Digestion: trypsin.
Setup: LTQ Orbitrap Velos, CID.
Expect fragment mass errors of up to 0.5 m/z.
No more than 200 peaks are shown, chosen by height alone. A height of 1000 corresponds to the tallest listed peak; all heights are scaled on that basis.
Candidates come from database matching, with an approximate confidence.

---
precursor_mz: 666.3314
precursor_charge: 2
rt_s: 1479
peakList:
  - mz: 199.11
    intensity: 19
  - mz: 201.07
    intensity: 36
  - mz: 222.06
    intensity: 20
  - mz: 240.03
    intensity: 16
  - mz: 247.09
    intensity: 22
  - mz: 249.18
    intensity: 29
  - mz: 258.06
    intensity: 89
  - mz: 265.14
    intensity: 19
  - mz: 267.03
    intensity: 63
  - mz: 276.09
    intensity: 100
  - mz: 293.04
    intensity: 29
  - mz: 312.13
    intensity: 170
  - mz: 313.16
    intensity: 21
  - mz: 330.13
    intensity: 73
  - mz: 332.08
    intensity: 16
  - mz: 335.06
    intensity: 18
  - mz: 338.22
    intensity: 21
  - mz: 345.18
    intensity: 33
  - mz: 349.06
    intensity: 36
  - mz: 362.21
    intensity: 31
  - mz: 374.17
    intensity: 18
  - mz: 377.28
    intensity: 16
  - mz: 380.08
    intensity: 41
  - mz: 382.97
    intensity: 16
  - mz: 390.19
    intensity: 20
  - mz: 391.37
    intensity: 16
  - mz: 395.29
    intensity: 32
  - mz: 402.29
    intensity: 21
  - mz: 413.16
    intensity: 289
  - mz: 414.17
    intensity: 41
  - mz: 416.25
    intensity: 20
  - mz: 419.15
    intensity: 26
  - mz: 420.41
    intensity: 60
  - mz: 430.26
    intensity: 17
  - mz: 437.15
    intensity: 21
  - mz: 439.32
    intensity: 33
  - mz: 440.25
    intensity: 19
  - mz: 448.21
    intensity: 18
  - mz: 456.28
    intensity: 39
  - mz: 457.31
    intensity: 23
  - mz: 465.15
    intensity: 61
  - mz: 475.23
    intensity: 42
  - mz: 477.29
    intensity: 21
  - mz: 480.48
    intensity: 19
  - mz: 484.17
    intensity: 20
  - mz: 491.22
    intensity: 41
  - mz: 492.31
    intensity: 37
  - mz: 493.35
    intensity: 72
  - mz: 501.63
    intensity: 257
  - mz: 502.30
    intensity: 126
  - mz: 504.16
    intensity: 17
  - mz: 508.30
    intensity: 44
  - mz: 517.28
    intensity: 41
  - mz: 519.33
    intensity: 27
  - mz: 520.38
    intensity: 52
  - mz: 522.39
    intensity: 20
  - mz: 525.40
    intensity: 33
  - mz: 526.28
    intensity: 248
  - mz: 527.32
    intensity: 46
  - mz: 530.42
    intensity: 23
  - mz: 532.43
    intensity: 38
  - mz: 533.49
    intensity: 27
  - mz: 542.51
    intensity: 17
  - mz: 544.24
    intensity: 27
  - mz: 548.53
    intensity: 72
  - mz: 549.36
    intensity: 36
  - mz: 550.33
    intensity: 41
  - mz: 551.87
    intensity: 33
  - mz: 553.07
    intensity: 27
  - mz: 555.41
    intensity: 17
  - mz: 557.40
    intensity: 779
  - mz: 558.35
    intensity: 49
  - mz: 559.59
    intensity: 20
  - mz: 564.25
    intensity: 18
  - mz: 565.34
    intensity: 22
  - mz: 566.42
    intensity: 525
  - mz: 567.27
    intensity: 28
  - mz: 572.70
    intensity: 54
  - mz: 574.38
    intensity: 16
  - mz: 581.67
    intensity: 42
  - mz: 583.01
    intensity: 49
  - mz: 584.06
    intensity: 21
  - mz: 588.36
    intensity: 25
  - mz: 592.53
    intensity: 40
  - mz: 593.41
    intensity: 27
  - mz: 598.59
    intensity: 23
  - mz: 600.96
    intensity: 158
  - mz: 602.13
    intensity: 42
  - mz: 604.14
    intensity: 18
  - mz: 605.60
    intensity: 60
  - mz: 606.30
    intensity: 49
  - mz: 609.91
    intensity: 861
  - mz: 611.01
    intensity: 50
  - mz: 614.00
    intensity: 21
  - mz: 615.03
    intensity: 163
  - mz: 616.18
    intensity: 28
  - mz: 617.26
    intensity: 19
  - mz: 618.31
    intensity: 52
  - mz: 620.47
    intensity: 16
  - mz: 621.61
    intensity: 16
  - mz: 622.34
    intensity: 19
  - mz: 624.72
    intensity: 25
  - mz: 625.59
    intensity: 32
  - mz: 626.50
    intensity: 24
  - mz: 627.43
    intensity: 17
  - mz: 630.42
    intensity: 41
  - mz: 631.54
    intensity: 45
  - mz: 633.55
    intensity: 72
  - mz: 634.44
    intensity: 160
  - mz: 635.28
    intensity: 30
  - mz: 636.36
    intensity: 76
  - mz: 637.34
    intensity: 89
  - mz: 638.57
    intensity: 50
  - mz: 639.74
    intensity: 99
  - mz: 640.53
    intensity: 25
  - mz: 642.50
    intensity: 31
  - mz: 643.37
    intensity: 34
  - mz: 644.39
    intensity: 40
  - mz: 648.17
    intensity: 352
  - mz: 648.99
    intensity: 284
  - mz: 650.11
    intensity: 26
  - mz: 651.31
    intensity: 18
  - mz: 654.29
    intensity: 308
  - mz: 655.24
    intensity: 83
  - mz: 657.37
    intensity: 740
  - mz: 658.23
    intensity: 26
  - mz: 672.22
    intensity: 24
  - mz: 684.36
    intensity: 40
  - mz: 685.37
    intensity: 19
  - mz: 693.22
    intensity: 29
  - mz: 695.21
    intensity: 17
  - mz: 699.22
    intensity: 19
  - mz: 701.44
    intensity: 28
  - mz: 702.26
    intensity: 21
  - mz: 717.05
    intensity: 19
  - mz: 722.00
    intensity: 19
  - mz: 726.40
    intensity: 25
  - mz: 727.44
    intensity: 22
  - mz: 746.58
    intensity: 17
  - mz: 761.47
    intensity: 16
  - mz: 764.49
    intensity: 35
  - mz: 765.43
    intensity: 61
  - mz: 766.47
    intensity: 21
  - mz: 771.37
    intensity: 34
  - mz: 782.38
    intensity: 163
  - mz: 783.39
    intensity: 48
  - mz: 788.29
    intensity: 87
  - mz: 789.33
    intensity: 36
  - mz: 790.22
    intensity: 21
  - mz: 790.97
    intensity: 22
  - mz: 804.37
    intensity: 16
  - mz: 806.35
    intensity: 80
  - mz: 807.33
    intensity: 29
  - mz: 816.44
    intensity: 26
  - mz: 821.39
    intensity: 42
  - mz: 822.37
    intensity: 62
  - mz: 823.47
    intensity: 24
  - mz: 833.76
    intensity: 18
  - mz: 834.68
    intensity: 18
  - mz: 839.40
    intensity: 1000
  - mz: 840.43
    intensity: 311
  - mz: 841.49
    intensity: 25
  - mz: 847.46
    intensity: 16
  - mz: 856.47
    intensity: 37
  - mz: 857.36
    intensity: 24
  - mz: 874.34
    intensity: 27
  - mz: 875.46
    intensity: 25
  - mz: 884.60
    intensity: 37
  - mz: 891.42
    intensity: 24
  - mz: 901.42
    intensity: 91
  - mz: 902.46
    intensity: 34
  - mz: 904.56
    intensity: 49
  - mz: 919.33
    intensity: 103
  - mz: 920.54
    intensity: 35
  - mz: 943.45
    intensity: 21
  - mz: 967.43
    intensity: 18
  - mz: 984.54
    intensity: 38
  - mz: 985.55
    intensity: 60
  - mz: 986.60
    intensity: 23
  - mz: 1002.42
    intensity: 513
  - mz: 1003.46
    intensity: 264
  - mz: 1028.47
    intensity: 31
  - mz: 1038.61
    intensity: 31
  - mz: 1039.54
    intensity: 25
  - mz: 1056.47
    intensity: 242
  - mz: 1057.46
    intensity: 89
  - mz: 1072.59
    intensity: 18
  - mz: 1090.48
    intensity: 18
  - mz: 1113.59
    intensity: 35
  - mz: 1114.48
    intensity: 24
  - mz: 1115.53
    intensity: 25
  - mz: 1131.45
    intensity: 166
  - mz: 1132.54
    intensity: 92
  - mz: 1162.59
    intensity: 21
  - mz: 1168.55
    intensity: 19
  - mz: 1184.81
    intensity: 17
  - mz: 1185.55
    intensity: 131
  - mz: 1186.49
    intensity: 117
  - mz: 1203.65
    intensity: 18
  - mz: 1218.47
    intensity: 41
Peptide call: LSEYGQQLHEK
Assignment confidence: secure
Not ruled out: n/a
PTMs: none; Mass error: -2.6 ppm; Measured neutral mass: 1330.648 Da; Order not fixed by the main ion series: none
Annotated peaks:
* 839.40 = y7
* 609.91 = y10²⁺
* 557.40 = y9-H2O²⁺
* 657.37 = parent-H2O²⁺
* 566.42 = y9²⁺
* 1002.42 = y8
* 840.43 = y7 iso1
* 654.29 = y5
* 413.16 = y3
* 1003.46 = y8 iso1
* 501.63 = y8²⁺
* 526.28 = y4
* 1056.47 = b9
* 312.13 = b3-H2O
* 1131.45 = y9
* 782.38 = y6
* 600.96 = y10-H2O²⁺
* 1185.55 = b10
* 1186.49 = b10 iso1
* 919.33 = b8
* 276.09 = y2
* 1132.54 = y9 iso1
* 901.42 = b8-H2O
* 258.06 = y2-H2O
* 637.34 = y5-NH3
* 1057.46 = b9 iso1
* 788.29 = b7-H2O
* 655.24 = y5 iso1
* 806.35 = b7
* 330.13 = b3
* 822.37 = y7-NH3
* 465.15 = a4
* 783.39 = y6 iso1
* 527.32 = y4 iso1
* 821.39 = y7-H2O
* 475.23 = b4-H2O
* 414.17 = y3 iso1
* 201.07 = b2
* 807.33 = b7 iso1
* 823.47 = y7-NH3 iso1